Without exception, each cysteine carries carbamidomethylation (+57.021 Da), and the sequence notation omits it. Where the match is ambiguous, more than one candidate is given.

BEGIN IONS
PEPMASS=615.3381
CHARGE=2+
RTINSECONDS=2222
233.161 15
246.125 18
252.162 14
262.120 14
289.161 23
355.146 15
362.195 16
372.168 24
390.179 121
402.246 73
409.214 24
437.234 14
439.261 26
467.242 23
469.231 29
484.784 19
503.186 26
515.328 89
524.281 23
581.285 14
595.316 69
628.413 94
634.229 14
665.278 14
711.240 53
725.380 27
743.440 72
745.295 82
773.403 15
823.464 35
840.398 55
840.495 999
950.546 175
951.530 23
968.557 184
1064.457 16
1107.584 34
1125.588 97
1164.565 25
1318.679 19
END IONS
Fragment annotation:
262.12 → b2
289.16 → y2
372.17 → b3-H2O
390.18 → b3
402.25 → y3
484.78 → y8²⁺
515.33 → y4
628.41 → y5
743.44 → y6
823.46 → y7-NH3
840.50 → y7
950.55 → y8-H2O
951.53 → y8-NH3
968.56 → y8
Peptide call: NFQPDIIINR, almost certain
Monoisotopic mass: 1228.6564 Da | Precursor error: +4.2 ppm | Bond coverage: 7 of 9 | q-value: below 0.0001 | Taxon: Flavobacterium johnsoniae | Precursor neutral mass: 1228.662 Da | Order not shown by the fragments: N1-F2, N9-R10

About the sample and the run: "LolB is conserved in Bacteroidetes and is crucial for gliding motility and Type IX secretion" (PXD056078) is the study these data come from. Taxonomy: Flavobacterium johnsoniae. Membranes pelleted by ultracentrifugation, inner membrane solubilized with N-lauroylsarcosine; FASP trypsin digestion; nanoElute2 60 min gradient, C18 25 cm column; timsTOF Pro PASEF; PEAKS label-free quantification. The enzyme used for digestion was trypsin. The experiment used timsTOF Pro as its mass spectrometer.